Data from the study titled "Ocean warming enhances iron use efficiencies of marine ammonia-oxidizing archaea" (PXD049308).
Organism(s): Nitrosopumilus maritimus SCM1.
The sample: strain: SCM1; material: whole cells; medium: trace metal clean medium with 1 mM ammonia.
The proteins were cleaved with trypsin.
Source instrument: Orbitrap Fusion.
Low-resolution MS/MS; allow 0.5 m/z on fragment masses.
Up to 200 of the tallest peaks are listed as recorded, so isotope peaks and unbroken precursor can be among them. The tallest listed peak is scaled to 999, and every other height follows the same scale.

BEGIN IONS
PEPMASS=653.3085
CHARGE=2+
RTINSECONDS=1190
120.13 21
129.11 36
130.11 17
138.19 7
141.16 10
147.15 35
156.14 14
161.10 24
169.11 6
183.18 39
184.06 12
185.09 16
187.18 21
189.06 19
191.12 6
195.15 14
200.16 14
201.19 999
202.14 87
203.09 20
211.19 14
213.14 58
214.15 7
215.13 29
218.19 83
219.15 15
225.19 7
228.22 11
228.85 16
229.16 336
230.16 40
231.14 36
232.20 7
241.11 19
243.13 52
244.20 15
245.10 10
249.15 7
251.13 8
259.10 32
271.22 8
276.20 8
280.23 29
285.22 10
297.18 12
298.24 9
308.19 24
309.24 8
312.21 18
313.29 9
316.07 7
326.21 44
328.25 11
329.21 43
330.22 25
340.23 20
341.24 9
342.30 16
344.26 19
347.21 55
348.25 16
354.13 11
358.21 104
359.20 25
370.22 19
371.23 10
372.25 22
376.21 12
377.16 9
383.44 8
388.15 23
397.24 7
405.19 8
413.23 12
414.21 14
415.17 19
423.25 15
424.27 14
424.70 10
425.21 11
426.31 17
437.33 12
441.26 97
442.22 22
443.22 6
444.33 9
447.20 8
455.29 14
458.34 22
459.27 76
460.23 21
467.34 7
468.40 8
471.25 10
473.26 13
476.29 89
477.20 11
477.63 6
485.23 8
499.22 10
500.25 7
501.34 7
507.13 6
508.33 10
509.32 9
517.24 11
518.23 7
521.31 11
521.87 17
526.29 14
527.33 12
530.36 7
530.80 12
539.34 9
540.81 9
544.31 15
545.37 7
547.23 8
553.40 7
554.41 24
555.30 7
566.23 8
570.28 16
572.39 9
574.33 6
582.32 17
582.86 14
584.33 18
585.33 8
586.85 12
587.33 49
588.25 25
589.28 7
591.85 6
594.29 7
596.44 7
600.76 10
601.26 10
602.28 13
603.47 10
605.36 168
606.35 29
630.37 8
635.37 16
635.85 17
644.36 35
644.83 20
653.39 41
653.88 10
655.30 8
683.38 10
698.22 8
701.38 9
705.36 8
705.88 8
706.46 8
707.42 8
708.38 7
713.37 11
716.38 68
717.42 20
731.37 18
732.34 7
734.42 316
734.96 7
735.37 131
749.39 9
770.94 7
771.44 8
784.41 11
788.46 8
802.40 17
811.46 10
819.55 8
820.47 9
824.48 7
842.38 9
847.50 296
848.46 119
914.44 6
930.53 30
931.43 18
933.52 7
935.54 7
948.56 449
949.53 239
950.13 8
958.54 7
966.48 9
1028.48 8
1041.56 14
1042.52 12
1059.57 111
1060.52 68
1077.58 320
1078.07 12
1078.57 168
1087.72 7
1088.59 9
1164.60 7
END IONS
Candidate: DLETLEEEEAK (prob. 0.99)
Modifications: none | Molecular formula: C54H88N12O25 | Matched intensity: 61% | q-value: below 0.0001 | Taxon: Nitrosopumilus maritimus | Residues whose order the peaks leave open: D1-L2
Labelled peaks: 147.15 y1, 218.19 y2, 347.21 y3, 476.29 y4, 605.36 y5, 734.42 y6, 847.50 y7, 948.56 y8, 1077.58 y9, 229.16 b2, 358.21 b3, 129.11 y1-H2O, 329.21 y3-H2O, 458.34 y4-H2O, 587.33 y5-H2O, 716.38 y6-H2O, 930.53 y8-H2O, 1059.57 y9-H2O, 441.26 b4-H2O, 554.41 b5-H2O, 201.19 a2, 644.36 p-H2O^2+, 359.20 b3 M+1, 477.20 y4 M+1, 555.30 b5-H2O M+1, 606.35 y5 M+1, 717.42 y6-H2O M+1, 848.46 y7 M+1, 931.43 y8-H2O M+1, 949.53 y8 M+1